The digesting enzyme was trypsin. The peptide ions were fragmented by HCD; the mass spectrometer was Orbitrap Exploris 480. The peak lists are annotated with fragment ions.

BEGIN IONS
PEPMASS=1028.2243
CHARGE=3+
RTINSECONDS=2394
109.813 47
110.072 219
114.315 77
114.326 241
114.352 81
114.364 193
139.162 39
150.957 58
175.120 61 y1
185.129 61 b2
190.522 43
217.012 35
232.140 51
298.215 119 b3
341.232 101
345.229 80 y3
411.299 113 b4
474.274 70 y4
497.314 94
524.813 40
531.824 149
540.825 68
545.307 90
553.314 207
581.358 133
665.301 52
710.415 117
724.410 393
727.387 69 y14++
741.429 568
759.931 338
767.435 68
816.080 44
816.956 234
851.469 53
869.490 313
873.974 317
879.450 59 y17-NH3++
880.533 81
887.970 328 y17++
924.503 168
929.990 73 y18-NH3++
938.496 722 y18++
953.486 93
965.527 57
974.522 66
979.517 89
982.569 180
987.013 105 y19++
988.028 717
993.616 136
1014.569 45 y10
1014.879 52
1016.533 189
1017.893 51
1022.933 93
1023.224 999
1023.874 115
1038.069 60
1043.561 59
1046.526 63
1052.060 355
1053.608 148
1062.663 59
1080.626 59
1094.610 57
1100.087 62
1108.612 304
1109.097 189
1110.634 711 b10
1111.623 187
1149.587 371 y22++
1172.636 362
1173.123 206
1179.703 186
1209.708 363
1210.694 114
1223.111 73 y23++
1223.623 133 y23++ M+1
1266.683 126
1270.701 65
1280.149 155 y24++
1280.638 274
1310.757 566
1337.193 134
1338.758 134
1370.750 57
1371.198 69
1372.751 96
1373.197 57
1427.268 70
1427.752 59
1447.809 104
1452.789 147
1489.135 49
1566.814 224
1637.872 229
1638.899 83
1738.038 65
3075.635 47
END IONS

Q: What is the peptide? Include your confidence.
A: AILLLNFPNNPTGYTPGEREAAGIVEAVR
Estimated probability: 99%
Likely interfering peptide: AIRPDTILLSVMHANNEVGAIQPVAEIGR [z=3] - y2 232.140, b3 341.232, y5 545.307, b5 553.314, y7 741.429, y8 869.490, b8 880.533, b9 993.616, y10 1053.608, y12 1209.708, b12 1310.757, y14 1452.789, y16 1637.872